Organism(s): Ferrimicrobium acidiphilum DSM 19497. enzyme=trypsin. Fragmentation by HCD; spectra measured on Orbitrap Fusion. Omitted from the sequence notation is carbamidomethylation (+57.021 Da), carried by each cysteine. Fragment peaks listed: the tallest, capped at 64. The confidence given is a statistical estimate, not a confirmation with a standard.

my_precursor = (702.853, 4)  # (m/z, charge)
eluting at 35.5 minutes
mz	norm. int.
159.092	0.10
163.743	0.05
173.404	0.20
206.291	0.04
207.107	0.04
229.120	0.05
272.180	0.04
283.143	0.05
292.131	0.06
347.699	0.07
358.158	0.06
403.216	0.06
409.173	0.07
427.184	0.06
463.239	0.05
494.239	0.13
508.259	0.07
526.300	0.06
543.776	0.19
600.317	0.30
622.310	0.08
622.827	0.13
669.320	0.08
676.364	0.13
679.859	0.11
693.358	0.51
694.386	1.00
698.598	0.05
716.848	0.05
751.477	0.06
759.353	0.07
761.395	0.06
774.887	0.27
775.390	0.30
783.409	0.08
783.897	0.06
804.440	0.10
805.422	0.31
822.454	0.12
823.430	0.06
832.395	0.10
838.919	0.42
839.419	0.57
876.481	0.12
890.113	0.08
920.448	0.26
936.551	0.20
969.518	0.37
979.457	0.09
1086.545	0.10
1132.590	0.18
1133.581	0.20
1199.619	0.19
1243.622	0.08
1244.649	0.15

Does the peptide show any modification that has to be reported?
No modification to report.

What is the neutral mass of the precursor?
Using (m/z − 1.00728) × 4, the mass is 2807.383 Da.

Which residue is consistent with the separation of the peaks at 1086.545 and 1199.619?
It works out to 113.074, which fits leucine or isoleucine (L/I) (residue mass 113.084).

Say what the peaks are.
694.386 -> y6+, 839.419 -> b14++ 13C, 693.358 -> b12++, 838.919 -> b14++, 969.518 -> y8+, 805.422 -> y7-NH3+, 600.317 -> b11++, 775.390 -> y18+++, 774.887 -> b13++, 920.448 -> b15++, 1199.619 -> b11+, 543.776 -> b10++, 1132.590 -> y9+, 494.239 -> b9++, 676.364 -> y6-H2O+, 822.454 -> y7+, 159.092 -> Imm-W, 804.440 -> y7-H2O+, 1086.545 -> b10+, 1243.622 -> y10-NH3+, 622.310 -> y10-NH3++, 347.699 -> y6++, 759.353 -> b7+, 403.216 -> y7-NH3++, 526.300 -> y4+, 292.131 -> int(YQ), 698.598 -> precursor-NH3++++, 463.239 -> int(LWY), 229.120 -> int(EV)

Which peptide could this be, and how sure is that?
{"AAEVNHHLDVLWYQYFQPAHLEK": "almost certain, 99%"}

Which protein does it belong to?
Superoxide dismutase [Ni] (sodN, A0A0D8FWJ3), residues 135 to 157.